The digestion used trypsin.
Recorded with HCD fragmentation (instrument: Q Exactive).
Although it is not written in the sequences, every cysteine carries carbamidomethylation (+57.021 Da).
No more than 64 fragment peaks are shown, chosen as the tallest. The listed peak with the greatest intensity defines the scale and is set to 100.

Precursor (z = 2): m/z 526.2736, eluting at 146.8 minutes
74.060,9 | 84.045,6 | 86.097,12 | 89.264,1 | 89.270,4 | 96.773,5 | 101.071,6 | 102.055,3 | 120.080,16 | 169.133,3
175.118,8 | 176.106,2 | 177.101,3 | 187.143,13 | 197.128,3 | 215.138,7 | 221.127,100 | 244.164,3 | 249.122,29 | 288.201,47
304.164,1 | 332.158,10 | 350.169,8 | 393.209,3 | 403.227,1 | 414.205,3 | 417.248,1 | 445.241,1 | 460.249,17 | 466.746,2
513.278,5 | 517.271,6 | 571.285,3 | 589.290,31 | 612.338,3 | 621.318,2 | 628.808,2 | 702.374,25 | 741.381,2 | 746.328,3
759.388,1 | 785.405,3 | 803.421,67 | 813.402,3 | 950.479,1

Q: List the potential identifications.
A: TFTLEGDLR (99%)

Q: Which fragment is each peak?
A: 74.060 -> a1 | 84.045 -> imm. E-H2O | 86.097 -> imm. L/I | 102.055 -> imm. E | 120.080 -> imm. F | 175.118 -> y1 | 187.143 -> TL-CO internal | 197.128 -> TL-H2O internal | 215.138 -> TL internal | 221.127 -> a2 | 249.122 -> b2 | 288.201 -> y2 | 332.158 -> b3-H2O | 350.169 -> b3 | 393.209 -> y7-H2O++ | 403.227 -> y3 | 445.241 -> b4-H2O | 460.249 -> y4 | 466.746 -> y8-H2O++ | 517.271 -> prec-H2O++ | 571.285 -> y5-H2O | 589.290 -> y5 | 702.374 -> y6 | 746.328 -> b7-H2O | 785.405 -> y7-H2O | 803.421 -> y7

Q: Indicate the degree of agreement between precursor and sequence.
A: Expected m/z 526.2746; deviation -1.8 ppm.

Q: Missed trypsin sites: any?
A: No missed cleavages.